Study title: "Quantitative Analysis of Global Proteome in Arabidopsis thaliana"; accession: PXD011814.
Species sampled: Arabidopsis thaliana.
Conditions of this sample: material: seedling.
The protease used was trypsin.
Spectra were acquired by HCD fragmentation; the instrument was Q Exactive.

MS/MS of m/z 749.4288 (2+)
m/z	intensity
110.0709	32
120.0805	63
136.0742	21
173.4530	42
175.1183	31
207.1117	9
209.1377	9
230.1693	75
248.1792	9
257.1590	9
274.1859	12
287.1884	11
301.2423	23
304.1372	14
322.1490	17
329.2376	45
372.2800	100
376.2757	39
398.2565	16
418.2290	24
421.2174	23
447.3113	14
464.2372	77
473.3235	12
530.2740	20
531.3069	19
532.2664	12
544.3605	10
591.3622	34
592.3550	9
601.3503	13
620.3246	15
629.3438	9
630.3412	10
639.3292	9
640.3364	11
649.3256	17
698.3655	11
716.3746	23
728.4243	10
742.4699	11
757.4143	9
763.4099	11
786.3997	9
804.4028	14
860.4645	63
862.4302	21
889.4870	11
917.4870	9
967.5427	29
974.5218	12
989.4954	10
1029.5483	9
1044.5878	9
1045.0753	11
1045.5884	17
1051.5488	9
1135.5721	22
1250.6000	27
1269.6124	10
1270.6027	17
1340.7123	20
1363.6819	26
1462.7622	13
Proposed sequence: [+229.1629]-GMLPEFFAK[+229.1629]
Reliability: 98%
Modifications: a TMT 6/10/11-plex tag on the N-terminus and a TMT 6/10/11-plex tag on K9
Chemical formula: C66[13C]8H114N12[15N]2O16S
Monoisotopic mass: 1496.8467 Da
Mass error: -2.4 ppm
Bond coverage: 6 of 8
Observed mass: 1496.843 Da
Stretches of unproven order: P4-E5
Peak identities:
* 120.0805 = immonium F
* 230.1693 = tag ion
* 287.1884 = b1
* 376.2757 = y1
* 418.2290 = b2
* 447.3113 = y2
* 531.3069 = b3
* 757.4143 = b5
* 967.5427 = y6
* 1051.5488 = b7